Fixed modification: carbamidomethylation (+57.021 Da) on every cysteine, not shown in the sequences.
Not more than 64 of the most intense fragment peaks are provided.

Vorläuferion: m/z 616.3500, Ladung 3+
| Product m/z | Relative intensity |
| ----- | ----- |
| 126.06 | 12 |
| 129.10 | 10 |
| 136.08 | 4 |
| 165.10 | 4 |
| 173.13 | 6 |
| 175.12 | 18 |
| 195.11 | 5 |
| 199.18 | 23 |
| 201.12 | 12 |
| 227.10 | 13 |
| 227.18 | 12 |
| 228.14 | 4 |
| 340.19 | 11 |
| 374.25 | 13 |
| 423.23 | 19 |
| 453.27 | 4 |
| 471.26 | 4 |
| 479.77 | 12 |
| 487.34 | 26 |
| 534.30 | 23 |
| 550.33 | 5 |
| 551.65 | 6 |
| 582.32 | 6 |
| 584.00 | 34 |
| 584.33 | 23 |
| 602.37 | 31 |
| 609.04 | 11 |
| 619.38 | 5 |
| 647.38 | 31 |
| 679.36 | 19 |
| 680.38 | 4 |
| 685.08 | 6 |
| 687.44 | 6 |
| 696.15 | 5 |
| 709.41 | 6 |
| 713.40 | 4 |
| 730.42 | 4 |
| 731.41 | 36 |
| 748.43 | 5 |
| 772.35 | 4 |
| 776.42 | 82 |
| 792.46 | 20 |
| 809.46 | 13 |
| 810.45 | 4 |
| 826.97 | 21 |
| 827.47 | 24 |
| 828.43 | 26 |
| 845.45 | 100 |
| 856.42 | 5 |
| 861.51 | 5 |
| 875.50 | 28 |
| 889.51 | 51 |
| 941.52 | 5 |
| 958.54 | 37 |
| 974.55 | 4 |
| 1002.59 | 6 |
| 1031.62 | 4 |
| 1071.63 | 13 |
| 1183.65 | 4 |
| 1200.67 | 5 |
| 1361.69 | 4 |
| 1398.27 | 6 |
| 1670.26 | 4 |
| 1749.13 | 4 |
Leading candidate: PPPELLEIINEDIAKR (99%)
Modifications: none | Elemental formula: C83H139N21O26 | Matched intensity: 79% | Source protein: Protein disulfide-isomerase A6 (PDIA6, Q15084) | Residues: 274-289 | Precursor neutral mass: 1846.028 Da | Order taken from the database: P3-L5, A14-K15
Marked peaks:
175.12 → y1
195.11 → b2
199.18 → int. LL-CO
227.10 → int. PE
227.18 → int. LL
228.14 → int. IN
340.19 → int. PEL
374.25 → y3
423.23 → y7(2+)
453.27 → int. PELL
471.26 → y8-NH3(2+)
479.77 → y8(2+)
487.34 → y4
534.30 → b5
550.33 → int. PPELL
551.65 → y14(3+)
582.32 → int. PELLE
584.00 → y15(3+)
602.37 → y5
619.38 → a6
647.38 → b6
713.40 → y6-H2O
731.41 → y6
748.43 → a7
776.42 → b7
826.97 → y14(2+)
827.47 → y14(2+) isotope
828.43 → y7-NH3
845.45 → y7
861.51 → a8
875.50 → y15(2+)
889.51 → b8
941.52 → y8-NH3
958.54 → y8
1002.59 → b9
1071.63 → y9
1183.65 → y10-NH3
1200.67 → y10

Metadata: The sample analysed here came from Homo sapiens. Fragmentation type: HCD.